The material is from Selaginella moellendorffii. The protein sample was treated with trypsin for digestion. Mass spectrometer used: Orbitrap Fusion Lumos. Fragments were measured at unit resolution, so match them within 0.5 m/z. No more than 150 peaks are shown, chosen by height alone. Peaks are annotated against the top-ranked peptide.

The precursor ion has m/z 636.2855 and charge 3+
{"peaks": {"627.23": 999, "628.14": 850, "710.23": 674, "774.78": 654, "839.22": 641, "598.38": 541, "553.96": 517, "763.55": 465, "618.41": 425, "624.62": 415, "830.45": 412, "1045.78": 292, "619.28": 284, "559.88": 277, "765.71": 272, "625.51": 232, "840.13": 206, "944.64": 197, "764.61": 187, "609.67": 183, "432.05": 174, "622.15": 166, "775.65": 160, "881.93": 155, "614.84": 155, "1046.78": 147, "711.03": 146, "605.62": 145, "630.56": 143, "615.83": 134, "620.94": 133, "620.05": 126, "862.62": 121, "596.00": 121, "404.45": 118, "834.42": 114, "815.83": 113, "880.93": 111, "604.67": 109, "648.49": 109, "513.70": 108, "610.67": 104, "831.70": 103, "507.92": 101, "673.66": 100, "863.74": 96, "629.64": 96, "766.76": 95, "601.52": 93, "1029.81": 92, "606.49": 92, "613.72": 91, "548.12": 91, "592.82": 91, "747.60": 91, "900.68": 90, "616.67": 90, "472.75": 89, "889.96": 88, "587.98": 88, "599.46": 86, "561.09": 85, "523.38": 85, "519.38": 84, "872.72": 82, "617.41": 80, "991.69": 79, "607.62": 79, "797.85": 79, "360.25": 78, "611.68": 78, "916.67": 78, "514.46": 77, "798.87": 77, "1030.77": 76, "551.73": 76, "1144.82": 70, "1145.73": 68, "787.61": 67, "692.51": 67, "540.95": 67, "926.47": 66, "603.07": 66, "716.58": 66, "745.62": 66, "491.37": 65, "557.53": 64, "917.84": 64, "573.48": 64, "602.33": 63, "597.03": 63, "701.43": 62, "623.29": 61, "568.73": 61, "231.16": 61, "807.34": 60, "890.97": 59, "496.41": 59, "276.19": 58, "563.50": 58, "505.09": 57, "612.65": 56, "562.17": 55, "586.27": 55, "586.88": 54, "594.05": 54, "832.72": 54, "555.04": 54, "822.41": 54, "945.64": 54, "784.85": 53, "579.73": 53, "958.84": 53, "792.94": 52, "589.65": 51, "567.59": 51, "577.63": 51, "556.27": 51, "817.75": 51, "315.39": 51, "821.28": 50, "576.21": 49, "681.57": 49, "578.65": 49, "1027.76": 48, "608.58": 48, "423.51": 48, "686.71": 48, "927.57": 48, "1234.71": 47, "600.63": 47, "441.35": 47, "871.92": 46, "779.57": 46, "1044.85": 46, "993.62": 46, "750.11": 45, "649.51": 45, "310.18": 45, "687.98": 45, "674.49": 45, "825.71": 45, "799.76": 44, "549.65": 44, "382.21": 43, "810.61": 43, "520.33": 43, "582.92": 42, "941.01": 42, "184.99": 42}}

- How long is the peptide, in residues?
  The peptide has 16 residues.

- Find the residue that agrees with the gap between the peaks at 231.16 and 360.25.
  A difference of 129.09 is observed; it matches glutamate (E), residue mass 129.04.

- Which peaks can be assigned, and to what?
  y2 = 276.19, y3 = 404.45, y4 = 519.38, y5 = 648.49, y6 = 763.55, y10++ = 617.41, y12++ = 710.23, y13++ = 774.78, y14++ = 839.22, y14+++ = 559.88, y15+++ = 598.38, b2 = 231.16, b3 = 360.25, b9++ = 523.38, b15++ = 880.93, y5 isotope = 649.51, y6 isotope = 764.61

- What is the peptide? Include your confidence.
  - DDEEGKIEEVDEDKEK (very strong)

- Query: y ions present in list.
  y2, y3, y4, y5, y6, y10, y12, y13, y14 and y15.

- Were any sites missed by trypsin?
  2 found, after K6 and K14.